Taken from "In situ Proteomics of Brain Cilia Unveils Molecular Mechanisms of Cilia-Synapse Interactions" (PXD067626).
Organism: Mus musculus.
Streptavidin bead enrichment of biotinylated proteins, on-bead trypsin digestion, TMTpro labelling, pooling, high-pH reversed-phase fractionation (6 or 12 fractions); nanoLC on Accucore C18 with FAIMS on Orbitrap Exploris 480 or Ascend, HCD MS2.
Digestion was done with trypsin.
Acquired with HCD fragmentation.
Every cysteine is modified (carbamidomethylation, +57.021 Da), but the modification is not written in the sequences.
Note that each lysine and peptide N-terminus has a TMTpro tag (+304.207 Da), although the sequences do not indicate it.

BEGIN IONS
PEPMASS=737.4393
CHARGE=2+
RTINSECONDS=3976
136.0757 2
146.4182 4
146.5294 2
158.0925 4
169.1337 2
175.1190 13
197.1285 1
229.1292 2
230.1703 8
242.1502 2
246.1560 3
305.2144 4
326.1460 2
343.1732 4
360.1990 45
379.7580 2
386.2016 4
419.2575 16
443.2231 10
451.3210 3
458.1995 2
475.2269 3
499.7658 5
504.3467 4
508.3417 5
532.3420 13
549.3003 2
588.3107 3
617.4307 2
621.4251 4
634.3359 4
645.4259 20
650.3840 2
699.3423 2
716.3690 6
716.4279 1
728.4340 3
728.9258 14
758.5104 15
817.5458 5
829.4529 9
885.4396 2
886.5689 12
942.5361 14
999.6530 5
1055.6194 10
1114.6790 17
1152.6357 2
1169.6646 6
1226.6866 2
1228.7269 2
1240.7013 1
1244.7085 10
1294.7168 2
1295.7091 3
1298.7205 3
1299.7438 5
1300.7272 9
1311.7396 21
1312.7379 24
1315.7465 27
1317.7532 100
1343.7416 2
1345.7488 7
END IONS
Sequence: NILLQIDNAR
Reliability: 95%
Modifications: only the fixed ones
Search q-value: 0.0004
Termini: one end was not made by the enzyme
Matched peaks: 175.1190 -> y1, 246.1560 -> y2, 360.1990 -> y3, 475.2269 -> y4, 588.3107 -> y5, 716.3690 -> y6, 829.4529 -> y7, 942.5361 -> y8, 1055.6194 -> y9, 419.2575 -> b1, 532.3420 -> b2, 645.4259 -> b3, 758.5104 -> b4, 886.5689 -> b5, 999.6530 -> b6, 1114.6790 -> b7, 1228.7269 -> b8, 158.0925 -> y1-NH3, 229.1292 -> y2-NH3, 343.1732 -> y3-NH3, 458.1995 -> y4-NH3, 699.3423 -> y6-NH3, 504.3467 -> a2, 617.4307 -> a3, 728.4340 -> p-H2O^2, 728.9258 -> p-NH3^2, 242.1502 -> int. LQ, 305.2144 -> tag ion